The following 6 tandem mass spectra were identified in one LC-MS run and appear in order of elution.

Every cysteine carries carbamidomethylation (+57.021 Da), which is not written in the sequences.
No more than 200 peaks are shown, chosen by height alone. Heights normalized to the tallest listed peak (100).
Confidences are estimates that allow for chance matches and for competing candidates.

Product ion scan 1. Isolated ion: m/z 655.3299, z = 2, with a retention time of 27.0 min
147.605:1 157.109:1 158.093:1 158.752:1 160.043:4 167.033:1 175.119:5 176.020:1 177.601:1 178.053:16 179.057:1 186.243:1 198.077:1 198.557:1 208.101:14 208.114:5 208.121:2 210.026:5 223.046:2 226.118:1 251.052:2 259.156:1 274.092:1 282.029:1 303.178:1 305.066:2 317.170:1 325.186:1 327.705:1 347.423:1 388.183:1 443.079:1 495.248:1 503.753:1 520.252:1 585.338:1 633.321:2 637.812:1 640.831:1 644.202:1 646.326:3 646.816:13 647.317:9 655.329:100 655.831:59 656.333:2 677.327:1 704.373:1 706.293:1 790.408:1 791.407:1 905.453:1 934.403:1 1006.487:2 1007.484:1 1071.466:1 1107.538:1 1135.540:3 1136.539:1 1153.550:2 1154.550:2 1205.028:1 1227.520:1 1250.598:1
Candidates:
* RFSEIASNTER [high]
Taxon: Mus musculus | Precursor neutral mass: 1308.645 Da
Ions assigned: y1 175.119, y6 677.327, y7 790.408, y10 1153.550, b4 520.252, b5^2 317.170, b6 704.373, b8 905.453, b9^2 503.753, b10 1135.540, y1-H2O 157.109, y1-NH3 158.093, y3-NH3 388.183, a10 1107.538, parent-H2O^2 646.326, parent-NH3^2 646.816, parent^2 655.329, parent-NH3^2 M+1 647.317, parent^2 M+1 655.831, parent^2 M+2 656.333, y7 M+1 791.407, b10 M+1 1136.539, y10 M+1 1154.550

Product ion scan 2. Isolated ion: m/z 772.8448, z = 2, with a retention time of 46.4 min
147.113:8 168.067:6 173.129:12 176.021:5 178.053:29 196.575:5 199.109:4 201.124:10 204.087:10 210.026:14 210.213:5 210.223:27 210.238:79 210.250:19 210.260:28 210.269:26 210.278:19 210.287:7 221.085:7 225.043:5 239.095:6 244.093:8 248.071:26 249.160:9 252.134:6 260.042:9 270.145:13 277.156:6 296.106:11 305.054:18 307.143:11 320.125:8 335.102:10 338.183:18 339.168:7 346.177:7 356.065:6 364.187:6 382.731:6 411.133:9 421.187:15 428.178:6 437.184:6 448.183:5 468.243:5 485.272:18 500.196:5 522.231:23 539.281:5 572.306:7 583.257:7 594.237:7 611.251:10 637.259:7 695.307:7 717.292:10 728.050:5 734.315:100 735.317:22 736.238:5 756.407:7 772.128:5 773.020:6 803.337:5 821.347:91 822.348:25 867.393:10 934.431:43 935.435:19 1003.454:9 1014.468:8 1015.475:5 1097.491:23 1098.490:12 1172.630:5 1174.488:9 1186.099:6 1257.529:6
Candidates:
* LSSCYLSPDTNCK [high]
Taxon: Mus musculus | Precursor neutral mass: 1543.675 Da
Ions assigned: y1 147.113, y2 307.143, y3 421.187, y4 522.231, y5 637.259, y6 734.315, y7 821.347, y8 934.431, y9 1097.491, y10 1257.529, b2 201.124, b4 448.183, b5 611.251, y6-NH3 717.292, y7-H2O 803.337, b3-H2O 270.145, a2 173.129, a5 583.257, internal SSC 335.102, internal YLS-H2O 346.177, internal YLS 364.187, internal SCY 411.133, internal PDTN 428.178, internal CYL 437.184, y6 M+1 735.317, y7 M+1 822.348, y8 M+1 935.435, y9 M+1 1098.490

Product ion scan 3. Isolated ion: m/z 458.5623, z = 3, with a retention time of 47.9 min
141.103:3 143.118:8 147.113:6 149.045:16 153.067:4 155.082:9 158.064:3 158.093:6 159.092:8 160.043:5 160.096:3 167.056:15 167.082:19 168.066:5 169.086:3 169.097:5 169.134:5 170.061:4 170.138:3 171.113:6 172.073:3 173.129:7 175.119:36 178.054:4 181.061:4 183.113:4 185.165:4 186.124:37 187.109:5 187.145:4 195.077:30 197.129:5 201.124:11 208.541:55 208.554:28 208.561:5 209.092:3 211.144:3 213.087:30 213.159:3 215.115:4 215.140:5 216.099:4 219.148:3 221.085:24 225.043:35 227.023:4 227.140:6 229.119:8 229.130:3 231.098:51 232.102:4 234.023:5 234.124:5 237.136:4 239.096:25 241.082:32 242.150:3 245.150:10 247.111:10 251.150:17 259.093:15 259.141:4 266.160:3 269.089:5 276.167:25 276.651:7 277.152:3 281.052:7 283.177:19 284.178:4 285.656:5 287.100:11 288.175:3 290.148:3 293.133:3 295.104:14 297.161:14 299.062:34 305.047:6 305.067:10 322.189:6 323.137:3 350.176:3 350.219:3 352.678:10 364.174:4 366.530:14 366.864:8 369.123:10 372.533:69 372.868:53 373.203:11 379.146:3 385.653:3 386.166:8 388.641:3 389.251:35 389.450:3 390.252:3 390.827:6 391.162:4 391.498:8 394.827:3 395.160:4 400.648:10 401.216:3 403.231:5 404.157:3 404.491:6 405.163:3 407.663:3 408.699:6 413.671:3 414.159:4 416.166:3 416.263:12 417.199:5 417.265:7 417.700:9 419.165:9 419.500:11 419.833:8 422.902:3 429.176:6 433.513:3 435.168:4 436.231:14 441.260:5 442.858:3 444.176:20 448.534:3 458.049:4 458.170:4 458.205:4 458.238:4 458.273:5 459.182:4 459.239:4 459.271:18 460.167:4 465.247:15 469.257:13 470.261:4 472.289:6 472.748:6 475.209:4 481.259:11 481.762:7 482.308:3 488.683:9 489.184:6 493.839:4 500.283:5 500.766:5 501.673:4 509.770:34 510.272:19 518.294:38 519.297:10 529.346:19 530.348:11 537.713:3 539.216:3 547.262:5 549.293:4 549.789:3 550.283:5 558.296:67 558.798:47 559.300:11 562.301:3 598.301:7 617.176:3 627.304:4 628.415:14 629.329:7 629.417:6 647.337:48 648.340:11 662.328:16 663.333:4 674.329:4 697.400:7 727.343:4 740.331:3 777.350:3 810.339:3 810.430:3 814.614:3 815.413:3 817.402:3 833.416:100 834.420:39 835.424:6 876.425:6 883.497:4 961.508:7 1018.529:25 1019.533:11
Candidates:
* EEPGKWEELTR [high]
Taxon: Mus musculus | Precursor neutral mass: 1372.665 Da
Ions assigned: y1 175.119, y2 276.167, y3 389.251, y4 518.294, y5 647.337, y6 833.416, y7 961.508, y7^2 481.259, y8 1018.529, y8^2 509.770, y9^2 558.296, y9^3 372.533, b2 259.093, b6 727.343, b6^2 364.174, y1-NH3 158.093, y2-NH3 259.141, y3-H2O^2 186.124, y4-H2O 500.283, y5-H2O 629.329, y6-H2O 815.413, y6-NH3^2 408.699, y7-NH3^2 472.748, y8-H2O^2 500.766, y9-H2O^2 549.293, b2-H2O 241.082, b4-H2O 395.160, a2 231.098, internal PGK 283.177, internal PGKW 469.257, internal PGKWE 598.301, imm(W) 159.092, imm(W) M+1 160.096, a2 M+1 232.102, internal PGK M+1 284.178, y9^3 M+1 372.868, y9^3 M+2 373.203, y3 M+1 390.252, internal PGKW M+1 470.261, y7^2 M+1 481.762, y8^2 M+1 510.272, y4 M+1 519.297, y9^2 M+1 558.798, y9^2 M+2 559.300, y5 M+1 648.340, y6 M+1 834.420, y6 M+2 835.424, y8 M+1 1019.533

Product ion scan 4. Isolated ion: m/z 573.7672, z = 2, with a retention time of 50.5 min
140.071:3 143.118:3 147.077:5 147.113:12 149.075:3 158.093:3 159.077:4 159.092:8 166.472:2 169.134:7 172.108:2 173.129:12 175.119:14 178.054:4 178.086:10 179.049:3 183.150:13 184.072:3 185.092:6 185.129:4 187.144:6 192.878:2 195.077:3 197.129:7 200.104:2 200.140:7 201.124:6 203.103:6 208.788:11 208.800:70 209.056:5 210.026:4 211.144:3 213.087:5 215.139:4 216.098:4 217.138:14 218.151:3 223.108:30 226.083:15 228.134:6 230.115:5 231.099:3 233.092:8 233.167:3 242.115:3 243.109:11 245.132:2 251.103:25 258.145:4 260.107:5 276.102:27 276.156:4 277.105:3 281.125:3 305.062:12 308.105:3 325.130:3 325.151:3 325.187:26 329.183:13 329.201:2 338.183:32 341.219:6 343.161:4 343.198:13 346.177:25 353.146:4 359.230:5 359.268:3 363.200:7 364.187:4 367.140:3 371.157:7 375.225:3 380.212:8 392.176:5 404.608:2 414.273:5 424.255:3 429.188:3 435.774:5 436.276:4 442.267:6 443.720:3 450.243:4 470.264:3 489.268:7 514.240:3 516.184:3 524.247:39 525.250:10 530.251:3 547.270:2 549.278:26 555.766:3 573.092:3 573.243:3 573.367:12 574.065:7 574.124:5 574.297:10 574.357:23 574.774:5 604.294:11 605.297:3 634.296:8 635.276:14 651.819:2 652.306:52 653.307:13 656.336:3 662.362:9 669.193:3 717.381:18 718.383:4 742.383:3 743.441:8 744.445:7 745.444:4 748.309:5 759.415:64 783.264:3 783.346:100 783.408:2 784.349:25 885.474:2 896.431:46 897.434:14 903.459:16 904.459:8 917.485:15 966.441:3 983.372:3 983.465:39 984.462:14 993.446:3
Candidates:
* YSIMQGEYR [high]
Taxon: Mus musculus | Precursor neutral mass: 1145.520 Da
Ions assigned: y1 175.119, y2 338.183, y4 524.247, y5 652.306, y6 783.346, y6^2 392.176, y7 896.431, y8 983.465, b2 251.103, b3 364.187, y1-NH3 158.093, y5-H2O 634.296, y5-NH3 635.276, y8-NH3 966.441, b2-H2O 233.092, b3-H2O 346.177, a2 223.108, y4 M+1 525.250, y5 M+1 653.307, y6 M+1 784.349, y7 M+1 897.434, y8 M+1 984.462
Likely also present: ETGTPIWTSR, charge 2, m/z 574.29; its peaks: b2 231.099, y3 363.200, y4 549.278, y5 662.362, y6 759.415, y8 917.485

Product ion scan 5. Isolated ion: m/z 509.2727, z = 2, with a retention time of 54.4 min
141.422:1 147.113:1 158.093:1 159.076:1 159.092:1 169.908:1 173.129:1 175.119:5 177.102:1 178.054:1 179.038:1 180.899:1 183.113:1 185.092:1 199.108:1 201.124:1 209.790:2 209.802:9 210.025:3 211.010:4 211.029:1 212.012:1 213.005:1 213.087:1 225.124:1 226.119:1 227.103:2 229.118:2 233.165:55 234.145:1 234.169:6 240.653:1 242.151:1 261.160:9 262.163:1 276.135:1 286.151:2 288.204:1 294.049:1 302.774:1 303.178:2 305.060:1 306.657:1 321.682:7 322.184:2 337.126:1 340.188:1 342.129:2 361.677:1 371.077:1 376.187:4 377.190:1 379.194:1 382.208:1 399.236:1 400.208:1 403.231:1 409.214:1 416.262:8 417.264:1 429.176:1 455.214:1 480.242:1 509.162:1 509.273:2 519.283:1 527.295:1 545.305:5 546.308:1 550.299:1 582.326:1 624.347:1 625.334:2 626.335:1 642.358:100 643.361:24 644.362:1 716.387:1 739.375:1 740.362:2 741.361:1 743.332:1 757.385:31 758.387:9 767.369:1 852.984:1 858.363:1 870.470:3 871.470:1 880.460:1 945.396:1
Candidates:
* FIDPELQR [high]
Taxon: Mus musculus | Precursor neutral mass: 1016.531 Da
Ions assigned: y1 175.119, y2 303.178, y3 416.262, y4 545.305, y5 642.358, y5^2 321.682, y6 757.385, y6^2 379.194, y7 870.470, b2 261.160, b3 376.187, y1-NH3 158.093, y2-NH3 286.151, y3-NH3 399.236, y4-H2O 527.295, y5-H2O 624.347, y5-NH3 625.334, y6-H2O 739.375, y6-NH3 740.362, a2 233.165, parent^2 509.273, internal DP-CO 185.092, internal PE-CO 199.108, internal ID-CO 201.124, internal DP 213.087, internal PE 227.103, internal ID 229.118, internal LQ 242.151, internal PEL 340.188, internal DPE 342.129, internal IDPE 455.214, a2 M+1 234.169, b2 M+1 262.163, y5^2 M+1 322.184, b3 M+1 377.190, y3 M+1 417.264, y4 M+1 546.308, y5-NH3 M+1 626.335, y5 M+1 643.361, y5 M+2 644.362, y6-NH3 M+1 741.361, y6 M+1 758.387, y7 M+1 871.470

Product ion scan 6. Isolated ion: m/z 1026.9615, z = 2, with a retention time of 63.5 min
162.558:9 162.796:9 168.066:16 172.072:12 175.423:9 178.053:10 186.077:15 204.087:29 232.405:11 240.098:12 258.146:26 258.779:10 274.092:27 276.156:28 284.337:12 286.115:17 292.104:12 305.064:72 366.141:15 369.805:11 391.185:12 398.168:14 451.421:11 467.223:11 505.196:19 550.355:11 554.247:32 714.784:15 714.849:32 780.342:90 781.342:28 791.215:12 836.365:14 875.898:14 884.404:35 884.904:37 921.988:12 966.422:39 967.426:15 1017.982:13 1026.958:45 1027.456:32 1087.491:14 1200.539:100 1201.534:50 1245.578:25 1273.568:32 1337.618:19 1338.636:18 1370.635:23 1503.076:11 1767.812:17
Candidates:
* NGNPNGEGLPHWPEYDEK [high]
Taxon: Mus musculus | Precursor neutral mass: 2051.908 Da
Ions assigned: y2 276.156, y3 391.185, y4 554.247, y6 780.342, y7 966.422, y9 1200.539, y15 1767.812, y15^2 884.404, b2 172.072, b3 286.115, b11 1087.491, b12 1273.568, b13 1370.635, y2-H2O 258.146, y15-NH3^2 875.898, b4-NH3 366.141, a12 1245.578, parent^2 1026.958, internal PNGE 398.168, internal PEYD 505.196, y6 M+1 781.342, y15^2 M+1 884.904, y7 M+1 967.426, parent^2 M+1 1027.456, y9 M+1 1201.534

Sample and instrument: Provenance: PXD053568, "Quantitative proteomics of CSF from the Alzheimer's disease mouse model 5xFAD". The sample was sourced from Mus musculus. The study tests how amyloid pathology in the 5xFAD Alzheimer's disease mouse model changes the cerebrospinal fluid proteome, using an improved CSF collection method. CSF from 7-month-old 5xFAD mice and wild-type littermates (n = 5 each) was analysed by label-free LC-MS/MS with both data-dependent and data-independent acquisition. The sample was digested using trypsin. Instrument: Q Exactive HF, HCD.